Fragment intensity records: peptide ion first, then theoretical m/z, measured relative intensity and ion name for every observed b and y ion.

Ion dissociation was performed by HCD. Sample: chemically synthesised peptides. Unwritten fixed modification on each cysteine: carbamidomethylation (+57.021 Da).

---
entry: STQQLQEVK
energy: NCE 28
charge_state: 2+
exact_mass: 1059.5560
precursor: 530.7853
mz: [147.113, 189.087, 246.181, 317.146, 375.224, 436.745, 445.204, 487.269, 503.282, 616.366, 744.425, 872.484]
intensity: [999, 320, 310, 130, 350, 310, 120, 140, 769, 579, 759, 529]
ann: ["y1", "b2", "y2", "b3", "y3", "y7++", "b4", "y8++", "y4", "y5", "y6", "y7"]

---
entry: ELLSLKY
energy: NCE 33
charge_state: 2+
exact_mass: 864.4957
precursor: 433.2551
mz: [182.081, 243.134, 310.176, 312.192, 423.260, 443.250, 510.292, 623.376, 736.460]
intensity: [220, 240, 999, 50, 220, 10, 849, 370, 20]
ann: ["y1", "b2", "y2", "y5++", "y3", "b4", "y4", "y5", "y6"]

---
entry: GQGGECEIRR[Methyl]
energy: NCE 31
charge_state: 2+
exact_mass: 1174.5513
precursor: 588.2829
mz: [186.087, 189.135, 243.109, 300.130, 345.236, 374.200, 429.173, 438.721, 458.320, 467.232, 495.743, 559.772, 587.362, 718.246, 747.393, 933.457, 987.431, 990.479]
intensity: [719, 999, 170, 20, 50, 769, 70, 60, 260, 170, 639, 190, 70, 60, 70, 20, 649, 180]
ann: ["b2", "y1", "b3", "b4", "y2", "y5++", "b5", "y6++", "y3", "y7++", "y8++", "y9++", "y4", "b7", "y5", "y7", "b9", "y8"]

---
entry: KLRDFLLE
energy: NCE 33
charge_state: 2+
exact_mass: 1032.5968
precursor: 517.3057
mz: [148.060, 261.145, 330.695, 387.237, 398.287, 443.779, 513.314, 660.383, 773.467, 792.425, 886.551, 905.509]
intensity: [460, 360, 40, 480, 30, 370, 100, 160, 999, 80, 260, 90]
ann: ["y1", "y2", "b5++", "b6++", "b3", "b7++", "b4", "b5", "b6", "y6", "b7", "y7"]

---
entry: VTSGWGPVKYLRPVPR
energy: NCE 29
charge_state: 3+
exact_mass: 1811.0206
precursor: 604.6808
mz: [201.123, 345.177, 450.774, 468.293, 514.822, 531.256, 588.278, 612.882, 641.393, 672.875, 734.433, 762.944, 806.460, 856.983]
intensity: [170, 10, 20, 20, 20, 20, 20, 190, 599, 20, 200, 270, 999, 280]
ann: ["b2", "b4", "y7++", "y4", "y8++", "b5", "b6", "y10++", "y11++", "b12++", "y12++", "y13++", "y14++", "y15++"]

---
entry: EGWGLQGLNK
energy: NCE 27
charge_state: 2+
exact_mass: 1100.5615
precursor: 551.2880
mz: [147.113, 187.071, 261.156, 336.706, 365.216, 373.151, 374.240, 430.172, 431.261, 458.256, 486.767, 559.320, 671.315, 672.404, 729.425, 841.420, 915.505, 972.526]
intensity: [120, 30, 310, 10, 20, 70, 50, 70, 619, 350, 30, 579, 20, 270, 999, 20, 100, 40]
ann: ["y1", "b2", "y2", "y6++", "y7++", "b3", "y3", "b4", "y4", "y8++", "y9++", "y5", "b6", "y6", "y7", "b8", "y8", "y9"]

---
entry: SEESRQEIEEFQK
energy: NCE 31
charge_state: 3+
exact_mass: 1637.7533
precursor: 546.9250
mz: [147.113, 217.082, 275.171, 346.124, 359.162, 422.240, 423.683, 551.282, 589.258, 603.809, 647.325, 680.325, 711.847, 717.316, 776.368, 793.409, 846.359, 922.452, 959.443]
intensity: [80, 320, 50, 20, 10, 80, 30, 80, 20, 40, 310, 200, 999, 30, 130, 70, 120, 20, 20]
ann: ["y1", "b2", "y2", "b3", "b6++", "y3", "b7++", "y4", "b5", "y9++", "y10++", "y5", "y11++", "b6", "y12++", "y6", "b7", "y7", "b8"]

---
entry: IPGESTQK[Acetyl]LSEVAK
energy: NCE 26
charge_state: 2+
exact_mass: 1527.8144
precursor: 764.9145
mz: [147.113, 211.144, 218.150, 317.218, 397.208, 442.230, 446.261, 498.772, 533.293, 646.377, 659.846, 708.372, 713.346, 816.483, 883.452, 944.541, 996.536, 1045.589, 1132.621, 1212.611, 1261.663, 1311.679, 1318.685, 1382.716, 1415.738]
intensity: [30, 30, 50, 30, 40, 20, 10, 20, 60, 30, 10, 999, 10, 40, 40, 30, 30, 40, 70, 20, 20, 20, 90, 10, 20]
ann: ["y1", "b2", "y2", "y3", "b4", "b8++", "y4", "b9++", "y5", "y6", "y12++", "y13++", "b7", "y7", "b8", "y8", "b9", "y9", "y10", "b11", "y11", "b12", "y12", "b13", "y13"]